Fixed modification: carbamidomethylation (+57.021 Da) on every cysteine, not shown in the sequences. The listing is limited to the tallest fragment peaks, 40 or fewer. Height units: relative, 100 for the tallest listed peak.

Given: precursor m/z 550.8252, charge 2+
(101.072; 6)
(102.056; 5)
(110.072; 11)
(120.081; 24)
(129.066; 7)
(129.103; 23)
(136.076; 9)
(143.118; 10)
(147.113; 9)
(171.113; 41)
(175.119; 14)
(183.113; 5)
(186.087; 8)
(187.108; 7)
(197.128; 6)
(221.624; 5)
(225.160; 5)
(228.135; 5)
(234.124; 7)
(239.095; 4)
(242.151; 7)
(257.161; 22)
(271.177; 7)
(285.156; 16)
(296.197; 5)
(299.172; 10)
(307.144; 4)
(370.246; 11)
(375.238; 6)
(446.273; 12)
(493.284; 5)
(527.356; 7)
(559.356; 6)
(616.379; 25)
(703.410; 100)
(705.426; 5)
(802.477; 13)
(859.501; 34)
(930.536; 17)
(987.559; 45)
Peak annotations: {"y7": 703.410, "y11": 987.559, "b2": 171.113, "y9": 859.501, "y6": 616.379, "y10": 930.536, "int. GAGV": 285.156, "y1": 175.119, "y8": 802.477, "y4": 446.273, "a2": 143.118, "b4": 299.172, "int. GAG": 186.087, "b3": 242.151, "y2-NH3": 271.177, "int. VS": 187.108, "int. GA": 129.066, "y5": 559.356, "int. GA-CO": 101.072, "y3": 375.238, "int. AGV": 228.135}
Suggested sequence: IGAGVSGLASIR - firm, 99%
Mods: none
Chemical formula: C47H85N15O15
Theoretical neutral mass: 1099.6350 Da
Intensity explained: 70%
Species: Homo sapiens
Precursor neutral mass: 1099.636 Da
Residues the ladder does not order: S10-I11

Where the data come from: The specimen is from Homo sapiens. Conditions of this sample: material: liver tissue; method: LC-MS/MS, Q Exactive HF. The fragmentation method was HCD.